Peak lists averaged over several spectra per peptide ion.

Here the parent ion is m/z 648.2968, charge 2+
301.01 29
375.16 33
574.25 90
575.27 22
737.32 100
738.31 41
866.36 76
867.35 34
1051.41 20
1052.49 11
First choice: EDGQEYAQVTR (confidence 99%)
Matched intensity: 94%
Backbone bonds with an ion: 5 of 10
Order not fixed by the main ion series: E1-D2, G3-Q4, A7-Q8, V9-R11
Interpreted peaks:
y3 375.16
y5 574.25
y5 iso1 575.27
y6 737.32
y6 iso1 738.31
y7 866.36
y7 iso1 867.35
y9 1051.41
y9 iso1 1052.49

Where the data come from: Material from Zea mays was analysed. Fragmentation: HCD. Fragment tolerance: 0.5 m/z.